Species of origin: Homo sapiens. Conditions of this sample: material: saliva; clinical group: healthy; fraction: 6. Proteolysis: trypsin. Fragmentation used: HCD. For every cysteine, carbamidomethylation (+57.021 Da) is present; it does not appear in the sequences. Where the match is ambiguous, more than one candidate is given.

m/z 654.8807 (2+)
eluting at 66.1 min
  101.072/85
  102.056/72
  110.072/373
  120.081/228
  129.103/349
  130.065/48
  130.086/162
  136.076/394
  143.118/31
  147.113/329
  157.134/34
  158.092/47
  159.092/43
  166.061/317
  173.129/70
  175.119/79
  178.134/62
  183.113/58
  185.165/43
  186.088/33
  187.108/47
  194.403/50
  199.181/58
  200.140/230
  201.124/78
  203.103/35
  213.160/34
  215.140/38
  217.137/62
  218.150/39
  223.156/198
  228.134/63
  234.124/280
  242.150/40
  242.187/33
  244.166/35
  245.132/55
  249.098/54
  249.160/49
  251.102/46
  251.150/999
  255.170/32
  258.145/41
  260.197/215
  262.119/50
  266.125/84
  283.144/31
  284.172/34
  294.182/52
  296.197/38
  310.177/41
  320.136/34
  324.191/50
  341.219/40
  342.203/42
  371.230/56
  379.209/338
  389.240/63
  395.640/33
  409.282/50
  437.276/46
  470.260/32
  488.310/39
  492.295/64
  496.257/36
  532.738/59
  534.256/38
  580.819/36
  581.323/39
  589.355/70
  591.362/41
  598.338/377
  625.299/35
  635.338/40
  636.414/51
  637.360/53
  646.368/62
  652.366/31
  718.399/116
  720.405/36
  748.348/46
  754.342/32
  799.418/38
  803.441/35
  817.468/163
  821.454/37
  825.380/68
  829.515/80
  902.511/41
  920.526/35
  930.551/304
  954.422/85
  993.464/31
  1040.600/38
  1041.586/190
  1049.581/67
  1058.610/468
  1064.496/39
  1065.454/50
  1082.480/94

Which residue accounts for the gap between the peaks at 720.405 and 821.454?
The residue matching the gap of 101.049 is threonine (T), residue mass 101.048.

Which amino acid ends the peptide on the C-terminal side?
Lysine [K].

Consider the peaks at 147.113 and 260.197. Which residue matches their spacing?
It works out to 113.084, which fits leucine or isoleucine (L/I) (residue mass 113.084).

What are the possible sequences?
LHQLVETVELK
Assignment confidence: 99%

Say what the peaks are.
ion	m/z
b2	251.150
y9	1058.610
y10²⁺	598.338
immonium H	110.072
y1-H2O	129.103
b3	379.209
y1	147.113
y8	930.551
y2	260.197
a2	223.156
y9-NH3	1041.586
y7	817.468
y1-NH3	130.086
y6	718.399
immonium Q	101.072
int HQ	266.125
int TV	201.124
immonium E	102.056
int TV-CO	173.129
y5	589.355
b4	492.295
y3	389.240
prec-NH3²⁺	646.368
int TV-H2O	183.113
y3-H2O	371.230
int LVE-H2O	324.191
int LV-CO	185.165
int LVE	342.203
b5	591.362
b8-H2O	902.511
int QL	242.150
int QLV	341.219
y4	488.310
y9-H2O	1040.600
b7	821.454
b6	720.405
b8	920.526
b7-H2O	803.441
int LV	213.160
y2-H2O	242.187
int QLVE	470.260

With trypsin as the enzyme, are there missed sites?
Missed cleavages: none.

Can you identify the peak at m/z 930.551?
The ion y8 accounts for m/z 930.551: the last 8 residues (LVETVELK), charge 1+.

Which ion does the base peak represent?
The peak at m/z 251.150 comes from b2, that is, the first 2 residues (LH), charge 1+.

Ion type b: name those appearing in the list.
b2, b3, b4, b5, b6, b7 and b8.